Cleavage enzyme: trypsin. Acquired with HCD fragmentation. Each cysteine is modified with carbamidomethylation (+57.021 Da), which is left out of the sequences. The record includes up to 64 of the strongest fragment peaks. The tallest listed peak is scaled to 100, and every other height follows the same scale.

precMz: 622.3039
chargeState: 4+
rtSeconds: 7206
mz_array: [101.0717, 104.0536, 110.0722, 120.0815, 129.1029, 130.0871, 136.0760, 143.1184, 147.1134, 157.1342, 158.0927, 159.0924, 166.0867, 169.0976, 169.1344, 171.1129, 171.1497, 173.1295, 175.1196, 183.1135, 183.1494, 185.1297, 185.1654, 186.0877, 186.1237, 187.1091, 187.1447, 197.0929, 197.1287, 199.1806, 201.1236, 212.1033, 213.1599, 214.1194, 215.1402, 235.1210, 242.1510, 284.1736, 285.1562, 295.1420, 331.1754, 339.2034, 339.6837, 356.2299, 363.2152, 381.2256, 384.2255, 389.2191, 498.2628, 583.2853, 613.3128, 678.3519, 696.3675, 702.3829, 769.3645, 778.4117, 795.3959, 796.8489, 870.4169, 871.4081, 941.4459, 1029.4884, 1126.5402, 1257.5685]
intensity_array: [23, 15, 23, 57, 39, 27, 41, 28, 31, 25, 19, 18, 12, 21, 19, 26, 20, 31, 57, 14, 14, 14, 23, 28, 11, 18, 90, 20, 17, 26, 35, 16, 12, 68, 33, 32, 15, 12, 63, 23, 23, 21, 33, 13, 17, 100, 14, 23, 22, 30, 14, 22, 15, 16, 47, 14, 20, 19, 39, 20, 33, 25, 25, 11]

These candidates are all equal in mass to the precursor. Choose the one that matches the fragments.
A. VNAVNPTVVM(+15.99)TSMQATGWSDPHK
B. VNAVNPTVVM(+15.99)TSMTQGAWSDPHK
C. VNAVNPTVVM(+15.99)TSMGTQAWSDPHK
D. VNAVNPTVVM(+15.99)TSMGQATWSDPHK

Candidate D. The b and y ions that match come to 14 for A, 14 for B, 14 for C and 16 for D.

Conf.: 90%
Other candidates: VNAVNPTVVMTSM(+15.99)GQATWSDPHK (confidence 5%)
Fragment ions (best match): 101.0717: immonium Q; 104.0536: immonium M; 110.0722: immonium H; 129.1029: y1-H2O; 130.0871: y1-NH3; 147.1134: y1; 159.0924: immonium W; 166.0867: y4+++; 186.1237: a2; 197.0929: b2-NH3; 214.1194: b2; 284.1736: y2; 285.1562: b3; 356.2299: a4; 363.2152: y3-H2O; 381.2256: y3; 384.2255: b4; 498.2628: b5; 583.2853: y5; 678.3519: b7-H2O; 696.3675: b7; 769.3645: y6; 778.4117: b8-NH3; 796.8489: y14++; 870.4169: y7; 941.4459: y8; 1126.5402: y10; 1257.5685: y11